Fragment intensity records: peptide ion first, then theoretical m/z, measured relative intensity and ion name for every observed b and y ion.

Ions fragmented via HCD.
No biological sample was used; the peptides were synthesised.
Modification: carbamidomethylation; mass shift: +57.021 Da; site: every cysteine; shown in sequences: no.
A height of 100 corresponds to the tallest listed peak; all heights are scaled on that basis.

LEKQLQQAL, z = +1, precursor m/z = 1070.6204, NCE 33
499.287(100)[b4] 612.372(51)[b5] 740.430(29)[b6] 828.494(22)[y7] 371.229(20)[b3]
868.489(14)[b7] 939.526(12)[b8] 243.134(9)[b2] 331.198(8)[y3] 203.139(8)[y2]
459.256(4)[y4] 132.102(4)[y1] 957.536(3)[y8] 572.340(3)[y5] 700.399(3)[y6]

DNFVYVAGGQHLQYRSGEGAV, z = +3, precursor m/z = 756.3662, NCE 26
896.442(100)[y17^2+] 230.077(44)[b2] 765.376(42)[y15^2+] 377.146(40)[b3] 814.911(33)[y16^2+]
945.977(29)[y18^2+] 729.858(23)[y14^2+] 476.214(12)[b4] 1019.511(11)[y19^2+] 838.405(7)[y8]
738.346(5)[b6] 675.342(4)[y7] 639.277(4)[b5] 966.464(4)[y9] 701.347(4)[y13^2+]
1079.548(4)[y10] 1216.607(3)[y11] 608.807(2)[y11^2+] 118.086(2)[y1]

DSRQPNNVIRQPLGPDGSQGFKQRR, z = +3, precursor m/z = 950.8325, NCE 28
894.461(100)[b16^2+] 175.119(64)[y1] 1063.576(25)[y9] 1338.689(24)[b24^2+] 532.291(13)[y9^2+]
359.167(8)[b3] 590.813(7)[b10^2+] 836.948(7)[b15^2+] 487.226(4)[b4] 654.842(3)[b11^2+]
1308.677(3)[b11] 1260.639(3)[b23^2+] 1182.636(3)[y21^2+] 1246.665(3)[y22^2+]

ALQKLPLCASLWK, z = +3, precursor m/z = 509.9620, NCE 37
974.513(100)[y8] 333.192(62)[y2] 764.376(53)[y6] 533.308(41)[y4] 554.366(36)[b5]
604.345(33)[y5] 185.128(29)[b2] 147.113(26)[y1] 487.760(21)[y8^2+] 1087.597(19)[y9]
877.460(14)[y7] 446.276(14)[y3] 441.282(11)[b4] 326.213(10)[b6^2+] 313.187(9)[b3]
651.419(8)[b6] 764.503(5)[b7] 277.687(2)[b5^2+]

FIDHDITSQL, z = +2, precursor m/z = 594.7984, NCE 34
628.273(100)[b5] 741.357(62)[b6] 132.102(42)[y1] 842.404(27)[b7] 929.436(15)[b8]
513.246(13)[b4] 1057.495(11)[b9] 260.160(8)[y2] 261.160(6)[b2]

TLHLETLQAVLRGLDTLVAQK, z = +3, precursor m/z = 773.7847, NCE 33
352.198(100)[b3] 984.578(90)[y18^2+] 346.208(68)[y3] 928.036(67)[y17^2+] 147.113(57)[y1]
830.973(48)[b15^2+] 881.497(35)[b16^2+] 594.325(32)[b5] 215.139(30)[b2] 1053.108(27)[y19^2+]
275.171(26)[y2] 445.277(19)[y4] 756.449(19)[y14^2+] 465.282(17)[b4] 938.039(17)[b17^2+]

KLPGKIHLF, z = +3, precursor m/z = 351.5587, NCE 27
406.245(100)[y7^2+] 166.086(68)[y1] 279.170(19)[y2] 714.430(18)[y6] 462.787(17)[y8^2+]
416.229(14)[y3] 242.186(12)[b2] 396.261(11)[b4] 529.313(11)[y4] 811.482(10)[y7]
387.753(7)[b7^2+] 657.408(4)[y5] 444.295(3)[b8^2+] 357.719(2)[y6^2+] 329.208(2)[y5^2+]
339.239(1)[b3]

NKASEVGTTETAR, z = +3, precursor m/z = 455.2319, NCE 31
476.246(100)[y4] 577.294(98)[y5] 530.257(79)[b5] 347.204(77)[y3] 735.363(49)[y7]
175.119(32)[y1] 678.342(24)[y6] 629.325(21)[b6] 246.156(18)[y2] 243.145(17)[b2]
686.347(17)[b7] 314.182(12)[b3] 401.214(9)[b4] 289.151(7)[y5^2+] 315.166(5)[b6^2+]
625.323(5)[y12^2+] 595.288(4)[b12^2+] 787.394(3)[b8] 265.632(3)[b5^2+] 394.201(3)[b8^2+]
343.677(3)[b7^2+] 444.725(3)[b9^2+]

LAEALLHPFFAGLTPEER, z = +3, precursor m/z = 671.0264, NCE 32
1263.637(100)[y11] 185.128(95)[b2] 530.257(70)[y4] 913.975(42)[y16^2+] 314.171(41)[b3]
801.410(39)[y7] 949.494(38)[y17^2+] 631.305(37)[y5] 872.447(28)[y8] 304.162(21)[y2]
849.454(21)[y15^2+] 265.632(20)[y4^2+] 385.208(20)[b4] 813.936(19)[y14^2+] 1019.516(19)[y9]
757.394(15)[y13^2+] 1267.683(14)[b12] 1166.584(14)[y10] 700.852(13)[y12^2+] 175.119(13)[y1]
744.389(12)[y6] 632.322(12)[y11^2+] 748.435(8)[b7] 510.261(8)[y9^2+]

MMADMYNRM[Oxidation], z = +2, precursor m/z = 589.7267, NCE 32
916.365(100)[y7] 263.088(52)[b2] 845.328(49)[y6] 730.301(42)[y5] 599.261(41)[y4]
1047.406(22)[y8] 436.197(17)[y3] 334.125(13)[b3] 449.152(12)[b4] 166.053(11)[y1]
322.154(4)[y2] 524.206(1)[y8^2+] 365.654(1)[y5^2+] 1013.400(1)[b8] 580.193(1)[b5]
458.686(1)[y7^2+] 300.134(1)[y4^2+]

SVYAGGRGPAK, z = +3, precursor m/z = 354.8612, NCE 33
642.368(100)[y7] 713.405(88)[y8] 357.206(31)[y8^2+] 147.113(30)[y1] 187.108(16)[b2]
321.688(13)[y7^2+] 438.738(13)[y9^2+] 372.224(11)[y4] 315.203(5)[y3] 748.374(4)[b8]
218.150(3)[y2] 876.469(2)[y9] 528.325(2)[y5] 293.177(1)[y6^2+]

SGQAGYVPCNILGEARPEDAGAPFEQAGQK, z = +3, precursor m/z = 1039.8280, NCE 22
1228.087(100)[y23^2+] 663.310(45)[b7] 564.241(22)[b6] 1277.621(19)[y24^2+] 1229.576(16)[b24^2+]
344.156(12)[b4] 273.119(11)[b3] 1387.664(10)[y26^2+] 401.178(6)[b5] 929.440(5)[y18^2+]
1359.153(5)[y25^2+] 1423.182(5)[y27^2+] 552.278(4)[y11^2+] 985.982(3)[y19^2+] 904.452(2)[y8]
836.408(2)[y16^2+] 1103.548(2)[y11] 800.889(2)[y15^2+] 837.407(2)[b16^2+] 1179.561(1)[y22^2+]
1260.604(1)[b12] 1444.670(1)[y14] 1107.516(1)[b22^2+] 722.839(1)[y14^2+] 145.061(1)[b2]
1099.545(1)[y21^2+] 1147.520(1)[b11] 531.289(1)[y5] 1042.524(1)[y20^2+] 900.929(1)[y17^2+]
403.230(1)[y4] 332.193(1)[y3] 1007.968(1)[b19^2+] 1032.511(1)[y10] 1043.487(1)[b20^2+]
1446.668(1)[b14] 760.362(1)[b8] 1218.575(1)[y12] 147.113(1)[y1] 1517.705(1)[b15]
975.489(1)[y9] 660.331(1)[y6] 1071.997(1)[b21^2+] 275.171(1)[y2] 1156.042(1)[b23^2+]
1673.806(1)[b16] 452.730(1)[y8^2+] 920.393(1)[b9] 1393.646(1)[b27^2+] 950.455(1)[b18^2+]
1487.212(1)[y28^2+]

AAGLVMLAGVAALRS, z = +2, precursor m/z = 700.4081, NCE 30
988.561(100)[y10] 744.436(85)[y8] 673.399(84)[y7] 857.520(60)[y9] 1087.629(54)[y11]
313.187(54)[b4] 200.103(33)[b3] 412.255(28)[b5] 517.309(23)[y5] 543.296(23)[b6]
446.272(14)[y4] 616.378(12)[y6] 656.380(12)[b7] 262.151(9)[y2] 375.235(7)[y3]
727.417(6)[b8] 883.507(5)[b10] 143.081(4)[b2] 784.439(4)[b9] 1257.735(3)[y13]
106.050(2)[y1]